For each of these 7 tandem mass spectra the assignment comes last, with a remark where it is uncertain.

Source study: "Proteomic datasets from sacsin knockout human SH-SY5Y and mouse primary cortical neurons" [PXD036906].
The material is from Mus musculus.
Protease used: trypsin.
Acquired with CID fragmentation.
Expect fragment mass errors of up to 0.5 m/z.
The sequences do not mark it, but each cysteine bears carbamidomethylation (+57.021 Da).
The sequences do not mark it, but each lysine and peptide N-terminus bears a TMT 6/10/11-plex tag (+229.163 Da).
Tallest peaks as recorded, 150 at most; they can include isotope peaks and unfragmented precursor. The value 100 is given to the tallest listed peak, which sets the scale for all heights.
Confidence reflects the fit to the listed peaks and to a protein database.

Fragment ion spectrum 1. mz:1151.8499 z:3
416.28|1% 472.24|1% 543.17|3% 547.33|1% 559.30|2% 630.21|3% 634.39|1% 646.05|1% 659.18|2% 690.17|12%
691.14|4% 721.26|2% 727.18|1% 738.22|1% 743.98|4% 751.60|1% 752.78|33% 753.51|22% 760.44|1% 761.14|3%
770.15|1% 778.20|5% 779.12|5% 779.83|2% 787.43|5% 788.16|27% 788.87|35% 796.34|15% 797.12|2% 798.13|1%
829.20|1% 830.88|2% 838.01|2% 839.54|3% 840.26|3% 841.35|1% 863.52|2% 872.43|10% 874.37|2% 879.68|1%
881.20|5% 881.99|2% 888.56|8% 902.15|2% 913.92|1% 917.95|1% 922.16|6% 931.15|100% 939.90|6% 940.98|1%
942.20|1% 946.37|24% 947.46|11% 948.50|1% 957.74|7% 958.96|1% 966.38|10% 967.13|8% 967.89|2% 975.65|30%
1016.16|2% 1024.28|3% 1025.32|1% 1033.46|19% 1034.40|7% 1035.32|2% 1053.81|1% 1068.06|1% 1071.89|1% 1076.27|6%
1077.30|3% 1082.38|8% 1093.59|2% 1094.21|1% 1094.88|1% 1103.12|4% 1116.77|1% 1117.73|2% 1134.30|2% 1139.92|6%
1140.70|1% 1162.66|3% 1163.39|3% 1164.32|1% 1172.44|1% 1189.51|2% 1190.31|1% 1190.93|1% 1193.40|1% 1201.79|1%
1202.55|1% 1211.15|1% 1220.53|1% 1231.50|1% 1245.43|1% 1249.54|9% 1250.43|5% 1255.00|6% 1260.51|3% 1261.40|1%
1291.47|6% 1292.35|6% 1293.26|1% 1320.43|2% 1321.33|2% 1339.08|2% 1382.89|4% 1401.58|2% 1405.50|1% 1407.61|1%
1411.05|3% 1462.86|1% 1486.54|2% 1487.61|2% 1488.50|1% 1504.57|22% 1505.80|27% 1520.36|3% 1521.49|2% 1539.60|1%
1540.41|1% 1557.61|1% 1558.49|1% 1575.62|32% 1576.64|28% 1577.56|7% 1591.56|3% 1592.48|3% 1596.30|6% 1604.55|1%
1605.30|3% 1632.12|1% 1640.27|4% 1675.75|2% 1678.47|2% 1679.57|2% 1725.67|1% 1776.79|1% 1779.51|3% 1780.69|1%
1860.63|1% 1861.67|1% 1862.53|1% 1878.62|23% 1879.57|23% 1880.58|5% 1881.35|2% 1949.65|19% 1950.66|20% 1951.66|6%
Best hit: GEGGCPCESGAGGDASTVAPSASESPAGSSSTLAR
Assignment confidence: near certain
Fragment matches:
  778.20 y8
  946.37 y10
  1033.46 y11
  1249.54 y13
  1504.57 y16
  752.78 y16^2
  1575.62 y17
  788.87 y17^2
  838.01 y18^2
  888.56 y19^2
  1189.51 y27^2
  690.17 b5
  1076.27 b8
  1163.39 b9
  1291.47 b11
  1520.36 b14
  1591.56 b15
  796.34 b15^2
  1678.47 b16
  1779.51 b17
  1878.62 b18
  939.90 b18^2
  1949.65 b19
  975.65 b19^2
  1640.27 b34^2
  1487.61 y16-17
  881.20 b17-18^2
  966.38 b19-18^2
  691.14 b5+i
  947.46 y10+i
  1034.40 y11+i
  1077.30 b8+i
  1164.32 b9+i
  1250.43 y13+i
  1488.50 y16-17+i
  1521.49 b14+i
  1576.64 y17+i
  1592.48 b15+i
  1679.57 b16+i
  1780.69 b17+i
  1879.57 b18+i
  1950.66 b19+i

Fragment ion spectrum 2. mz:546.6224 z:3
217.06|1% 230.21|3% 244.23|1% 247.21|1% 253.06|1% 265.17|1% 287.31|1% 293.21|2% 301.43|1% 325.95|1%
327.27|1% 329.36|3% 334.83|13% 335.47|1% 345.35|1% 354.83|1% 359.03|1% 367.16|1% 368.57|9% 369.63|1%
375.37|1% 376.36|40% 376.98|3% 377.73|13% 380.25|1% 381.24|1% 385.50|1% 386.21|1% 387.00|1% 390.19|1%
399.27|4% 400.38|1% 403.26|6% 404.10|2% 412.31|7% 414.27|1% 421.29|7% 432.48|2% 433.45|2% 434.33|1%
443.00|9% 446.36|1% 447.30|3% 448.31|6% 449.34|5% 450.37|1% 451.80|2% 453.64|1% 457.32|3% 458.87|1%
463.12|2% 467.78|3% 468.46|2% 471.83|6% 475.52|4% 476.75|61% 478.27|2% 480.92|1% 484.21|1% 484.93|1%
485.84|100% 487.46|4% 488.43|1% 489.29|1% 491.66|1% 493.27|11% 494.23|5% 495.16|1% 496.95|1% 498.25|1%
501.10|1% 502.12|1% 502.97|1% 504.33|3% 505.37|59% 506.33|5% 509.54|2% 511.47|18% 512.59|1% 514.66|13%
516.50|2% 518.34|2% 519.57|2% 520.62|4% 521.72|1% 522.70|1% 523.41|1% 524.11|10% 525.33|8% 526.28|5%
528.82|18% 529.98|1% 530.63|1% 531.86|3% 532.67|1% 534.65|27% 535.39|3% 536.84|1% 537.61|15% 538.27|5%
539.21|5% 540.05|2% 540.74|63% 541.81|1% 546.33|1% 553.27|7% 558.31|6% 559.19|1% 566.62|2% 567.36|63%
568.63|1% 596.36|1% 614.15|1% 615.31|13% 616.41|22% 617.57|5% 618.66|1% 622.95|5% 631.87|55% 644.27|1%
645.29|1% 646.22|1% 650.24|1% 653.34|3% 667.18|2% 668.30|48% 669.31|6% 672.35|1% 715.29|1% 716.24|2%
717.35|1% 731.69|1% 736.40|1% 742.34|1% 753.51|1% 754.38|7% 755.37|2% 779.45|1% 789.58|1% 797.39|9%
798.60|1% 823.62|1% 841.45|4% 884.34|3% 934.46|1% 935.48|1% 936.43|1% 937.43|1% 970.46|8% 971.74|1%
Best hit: HTAGGTSEYEK
Assignment confidence: near certain
Fragment matches:
  376.36 y1
  505.37 y2
  668.30 y3
  334.83 y3^2
  797.39 y4
  884.34 y5
  443.00 y5^2
  493.27 y6^2
  539.21 b3
  653.34 b5
  754.38 b6
  377.73 b6^2
  841.45 b7
  421.29 b7^2
  970.46 b8
  485.84 b8^2
  567.36 b9^2
  631.87 b10^2
  368.57 b6-18^2
  476.75 b8-18^2
  511.47 a3
  540.74 precursor-18^3
  506.33 y2+i
  540.05 b3+i
  669.31 y3+i
  755.37 b6+i

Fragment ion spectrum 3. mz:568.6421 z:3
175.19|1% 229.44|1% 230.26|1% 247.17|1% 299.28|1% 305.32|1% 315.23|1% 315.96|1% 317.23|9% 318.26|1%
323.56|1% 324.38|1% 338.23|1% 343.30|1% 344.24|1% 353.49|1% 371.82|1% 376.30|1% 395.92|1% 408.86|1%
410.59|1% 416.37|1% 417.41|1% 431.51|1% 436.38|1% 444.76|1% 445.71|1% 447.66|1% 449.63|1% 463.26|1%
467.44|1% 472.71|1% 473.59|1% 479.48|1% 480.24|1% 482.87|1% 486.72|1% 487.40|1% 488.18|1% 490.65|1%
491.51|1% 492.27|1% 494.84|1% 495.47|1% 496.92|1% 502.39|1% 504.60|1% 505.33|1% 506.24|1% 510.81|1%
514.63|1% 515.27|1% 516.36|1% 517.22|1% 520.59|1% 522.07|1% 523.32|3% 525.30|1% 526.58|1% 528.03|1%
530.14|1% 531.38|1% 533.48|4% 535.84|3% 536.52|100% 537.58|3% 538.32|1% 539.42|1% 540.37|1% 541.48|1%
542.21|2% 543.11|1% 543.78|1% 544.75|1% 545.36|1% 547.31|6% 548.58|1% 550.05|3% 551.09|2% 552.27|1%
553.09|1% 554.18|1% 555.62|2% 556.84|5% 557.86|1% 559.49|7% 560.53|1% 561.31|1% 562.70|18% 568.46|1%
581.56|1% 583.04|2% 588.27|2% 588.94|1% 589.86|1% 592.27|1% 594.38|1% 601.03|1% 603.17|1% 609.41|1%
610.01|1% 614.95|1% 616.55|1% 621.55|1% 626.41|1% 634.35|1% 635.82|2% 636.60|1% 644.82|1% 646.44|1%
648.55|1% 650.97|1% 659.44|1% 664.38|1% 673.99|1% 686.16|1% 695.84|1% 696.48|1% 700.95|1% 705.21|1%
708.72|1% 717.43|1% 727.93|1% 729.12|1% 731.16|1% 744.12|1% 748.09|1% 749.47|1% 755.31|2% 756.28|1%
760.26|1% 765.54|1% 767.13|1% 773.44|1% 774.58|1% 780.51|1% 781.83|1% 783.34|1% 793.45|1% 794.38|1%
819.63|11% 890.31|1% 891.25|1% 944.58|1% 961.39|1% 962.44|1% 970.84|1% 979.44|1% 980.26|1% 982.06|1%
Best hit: LQEESQTATAQLR
Assignment confidence: toss-up
Fragment matches:
  523.32 b7^2
  550.05 b8-18^2
  562.70 precursor-18^3

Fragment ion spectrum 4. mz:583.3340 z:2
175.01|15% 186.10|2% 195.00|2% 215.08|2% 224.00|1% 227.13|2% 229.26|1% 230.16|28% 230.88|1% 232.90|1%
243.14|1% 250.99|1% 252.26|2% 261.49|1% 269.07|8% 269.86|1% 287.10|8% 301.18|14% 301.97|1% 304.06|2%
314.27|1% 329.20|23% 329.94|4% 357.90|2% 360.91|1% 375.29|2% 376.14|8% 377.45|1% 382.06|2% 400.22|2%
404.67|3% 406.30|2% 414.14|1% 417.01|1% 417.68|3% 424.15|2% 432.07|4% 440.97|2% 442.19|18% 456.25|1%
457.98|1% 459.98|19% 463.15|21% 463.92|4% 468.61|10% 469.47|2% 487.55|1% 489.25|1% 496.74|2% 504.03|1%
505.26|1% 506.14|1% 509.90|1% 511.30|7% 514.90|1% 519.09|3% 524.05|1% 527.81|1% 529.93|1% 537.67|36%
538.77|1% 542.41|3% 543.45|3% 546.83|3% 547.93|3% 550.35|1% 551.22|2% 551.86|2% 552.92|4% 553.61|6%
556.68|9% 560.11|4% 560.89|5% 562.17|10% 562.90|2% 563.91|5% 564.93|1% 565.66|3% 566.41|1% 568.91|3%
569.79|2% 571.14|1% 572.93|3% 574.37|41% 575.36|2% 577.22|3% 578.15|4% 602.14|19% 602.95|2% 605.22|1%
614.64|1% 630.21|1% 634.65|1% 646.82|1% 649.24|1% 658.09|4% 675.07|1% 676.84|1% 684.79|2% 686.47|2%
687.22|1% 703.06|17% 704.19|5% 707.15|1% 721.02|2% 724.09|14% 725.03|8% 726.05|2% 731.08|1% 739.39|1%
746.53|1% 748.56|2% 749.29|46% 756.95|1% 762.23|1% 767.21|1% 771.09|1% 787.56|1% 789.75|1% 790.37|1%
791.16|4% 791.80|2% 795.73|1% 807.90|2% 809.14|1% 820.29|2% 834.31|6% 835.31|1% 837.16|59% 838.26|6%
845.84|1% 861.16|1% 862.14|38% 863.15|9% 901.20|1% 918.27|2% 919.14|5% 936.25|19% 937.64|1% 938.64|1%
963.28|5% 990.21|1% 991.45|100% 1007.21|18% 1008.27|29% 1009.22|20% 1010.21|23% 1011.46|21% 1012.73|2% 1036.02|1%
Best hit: VICFIER
Assignment confidence: near certain
Fragment matches:
  175.01 y1
  724.09 y5
  837.16 y6
  329.20 b1
  442.19 b2
  602.14 b3
  749.29 b4
  862.14 b5
  991.45 b6
  287.10 y2-17
  820.29 y6-17
  301.18 a1
  574.37 precursor-18^2
  602.95 b3+i
  725.03 y5+i
  838.26 y6+i
  863.15 b5+i

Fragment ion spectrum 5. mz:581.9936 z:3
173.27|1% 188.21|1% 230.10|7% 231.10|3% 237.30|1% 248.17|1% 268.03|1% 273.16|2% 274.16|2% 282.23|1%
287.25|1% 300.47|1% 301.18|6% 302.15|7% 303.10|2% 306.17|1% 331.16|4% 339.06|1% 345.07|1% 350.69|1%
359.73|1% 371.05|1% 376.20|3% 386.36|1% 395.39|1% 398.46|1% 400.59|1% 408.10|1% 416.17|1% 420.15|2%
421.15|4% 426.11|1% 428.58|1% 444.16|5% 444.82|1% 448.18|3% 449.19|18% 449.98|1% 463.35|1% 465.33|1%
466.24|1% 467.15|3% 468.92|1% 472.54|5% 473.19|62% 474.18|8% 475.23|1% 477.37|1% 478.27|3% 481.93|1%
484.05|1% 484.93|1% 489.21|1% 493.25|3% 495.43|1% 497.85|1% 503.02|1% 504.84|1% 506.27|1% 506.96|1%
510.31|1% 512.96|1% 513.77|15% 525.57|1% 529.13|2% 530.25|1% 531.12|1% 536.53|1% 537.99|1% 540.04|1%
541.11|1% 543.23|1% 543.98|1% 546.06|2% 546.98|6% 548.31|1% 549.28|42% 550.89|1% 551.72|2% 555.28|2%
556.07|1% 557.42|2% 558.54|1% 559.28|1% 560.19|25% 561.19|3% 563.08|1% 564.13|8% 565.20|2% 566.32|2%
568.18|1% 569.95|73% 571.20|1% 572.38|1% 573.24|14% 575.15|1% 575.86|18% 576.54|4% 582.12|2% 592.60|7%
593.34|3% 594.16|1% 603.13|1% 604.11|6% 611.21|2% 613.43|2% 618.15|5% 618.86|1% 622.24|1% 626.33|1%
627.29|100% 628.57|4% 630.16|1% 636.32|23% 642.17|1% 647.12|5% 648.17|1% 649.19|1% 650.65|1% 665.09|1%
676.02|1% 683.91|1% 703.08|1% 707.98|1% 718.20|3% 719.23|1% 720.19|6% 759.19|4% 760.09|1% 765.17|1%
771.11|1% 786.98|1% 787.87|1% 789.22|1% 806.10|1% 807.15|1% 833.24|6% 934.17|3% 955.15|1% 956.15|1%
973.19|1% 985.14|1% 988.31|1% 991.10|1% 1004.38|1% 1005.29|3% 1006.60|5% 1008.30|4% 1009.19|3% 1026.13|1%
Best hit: QDGGTAPVAASSPK
Assignment confidence: near certain
Fragment matches:
  376.20 y1
  560.19 y3
  647.12 y4
  718.20 y5
  493.25 y8^2
  759.19 b6
  478.27 b8^2
  513.77 b9^2
  549.28 b10^2
  473.19 y2 or b2
  627.29 b12-18^2 or y12-18^2
  636.32 y12^2 or b12^2
  575.86 precursor-18^3
  561.19 y3+i
  648.17 y4+i
  719.23 y5+i
  760.09 b6+i

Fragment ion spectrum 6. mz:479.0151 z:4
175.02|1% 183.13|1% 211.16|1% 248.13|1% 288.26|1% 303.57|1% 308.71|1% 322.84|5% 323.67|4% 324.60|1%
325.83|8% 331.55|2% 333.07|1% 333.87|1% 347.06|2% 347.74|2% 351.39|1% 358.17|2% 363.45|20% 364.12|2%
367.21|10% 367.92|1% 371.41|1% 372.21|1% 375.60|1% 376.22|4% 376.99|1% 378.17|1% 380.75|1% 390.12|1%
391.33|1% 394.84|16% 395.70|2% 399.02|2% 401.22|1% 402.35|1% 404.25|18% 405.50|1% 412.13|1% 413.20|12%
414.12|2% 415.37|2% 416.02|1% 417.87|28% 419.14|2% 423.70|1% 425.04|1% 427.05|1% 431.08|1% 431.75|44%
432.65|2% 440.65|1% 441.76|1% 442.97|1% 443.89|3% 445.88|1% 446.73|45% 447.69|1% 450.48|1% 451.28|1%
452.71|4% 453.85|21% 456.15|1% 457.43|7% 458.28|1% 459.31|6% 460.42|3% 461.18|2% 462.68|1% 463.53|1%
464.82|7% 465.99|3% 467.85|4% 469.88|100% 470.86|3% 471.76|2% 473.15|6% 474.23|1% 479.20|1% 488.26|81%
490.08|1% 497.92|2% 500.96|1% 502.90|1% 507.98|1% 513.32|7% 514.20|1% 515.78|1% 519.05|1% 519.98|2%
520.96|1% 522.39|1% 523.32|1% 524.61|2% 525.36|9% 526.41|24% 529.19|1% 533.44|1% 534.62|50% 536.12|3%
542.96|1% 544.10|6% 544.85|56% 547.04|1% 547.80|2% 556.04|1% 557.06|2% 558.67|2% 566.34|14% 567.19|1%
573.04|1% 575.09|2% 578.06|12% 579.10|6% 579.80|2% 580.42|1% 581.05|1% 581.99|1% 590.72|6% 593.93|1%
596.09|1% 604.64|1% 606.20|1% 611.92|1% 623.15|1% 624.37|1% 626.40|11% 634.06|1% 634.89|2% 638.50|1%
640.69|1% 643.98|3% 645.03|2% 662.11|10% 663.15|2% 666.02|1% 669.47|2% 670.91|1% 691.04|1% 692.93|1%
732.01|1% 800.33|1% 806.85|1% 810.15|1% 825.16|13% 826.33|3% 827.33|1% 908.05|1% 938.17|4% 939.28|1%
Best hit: EESSYLLESNRK
Assignment confidence: near certain
Fragment matches:
  376.22 y1
  367.21 y4^2
  431.75 y5^2
  488.26 y6^2
  325.83 y6^3
  544.85 y7^2
  363.45 y7^3
  626.40 y8^2
  417.87 y8^3
  446.73 y9^3
  662.11 b4
  825.16 b5
  413.20 b5^2
  938.17 b6
  469.88 b6^2
  526.41 b7^2
  590.72 b8^2
  557.06 b3-18
  663.15 b4+i
  826.33 b5+i
  939.28 b6+i

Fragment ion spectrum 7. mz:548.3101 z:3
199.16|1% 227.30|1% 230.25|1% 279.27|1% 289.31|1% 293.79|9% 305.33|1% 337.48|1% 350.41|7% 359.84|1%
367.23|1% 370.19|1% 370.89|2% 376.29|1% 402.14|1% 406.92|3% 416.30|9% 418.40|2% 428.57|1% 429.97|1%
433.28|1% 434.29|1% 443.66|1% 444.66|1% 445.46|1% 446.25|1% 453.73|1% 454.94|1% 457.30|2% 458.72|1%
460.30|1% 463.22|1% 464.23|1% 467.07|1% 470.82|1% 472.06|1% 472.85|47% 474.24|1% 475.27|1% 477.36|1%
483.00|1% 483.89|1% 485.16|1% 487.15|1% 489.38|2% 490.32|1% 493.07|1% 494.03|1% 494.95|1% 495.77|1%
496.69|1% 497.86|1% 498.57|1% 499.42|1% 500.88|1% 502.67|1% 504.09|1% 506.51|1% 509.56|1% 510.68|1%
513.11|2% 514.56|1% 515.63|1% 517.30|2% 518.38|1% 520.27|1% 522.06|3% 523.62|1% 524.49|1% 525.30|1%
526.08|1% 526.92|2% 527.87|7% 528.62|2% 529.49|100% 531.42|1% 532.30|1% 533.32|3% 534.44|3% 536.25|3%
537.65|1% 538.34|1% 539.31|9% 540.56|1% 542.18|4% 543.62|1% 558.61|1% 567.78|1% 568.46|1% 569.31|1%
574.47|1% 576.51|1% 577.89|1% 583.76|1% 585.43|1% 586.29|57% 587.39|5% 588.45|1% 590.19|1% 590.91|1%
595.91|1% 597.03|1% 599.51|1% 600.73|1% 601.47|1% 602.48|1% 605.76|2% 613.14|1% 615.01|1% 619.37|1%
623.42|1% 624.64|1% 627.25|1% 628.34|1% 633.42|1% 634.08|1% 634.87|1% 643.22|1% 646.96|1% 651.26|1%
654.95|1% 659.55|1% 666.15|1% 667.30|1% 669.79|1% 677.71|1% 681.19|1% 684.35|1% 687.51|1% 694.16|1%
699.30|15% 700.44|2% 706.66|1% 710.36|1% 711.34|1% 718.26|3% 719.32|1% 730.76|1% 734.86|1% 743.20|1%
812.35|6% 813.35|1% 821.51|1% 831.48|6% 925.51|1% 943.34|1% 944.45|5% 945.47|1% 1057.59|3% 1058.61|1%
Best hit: AGVTCIILPAENR
Assignment confidence: near certain
Fragment matches:
  586.29 y5
  293.79 y5^2
  699.30 y6
  350.41 y6^2
  812.35 y7
  718.26 b5
  831.48 b6
  416.30 b6^2
  944.45 b7
  472.85 b7^2
  1057.59 b8
  529.49 b8^2
  587.39 y5+i
  700.44 y6+i
  719.32 b5+i
  813.35 y7+i
  945.47 b7+i
  1058.61 b8+i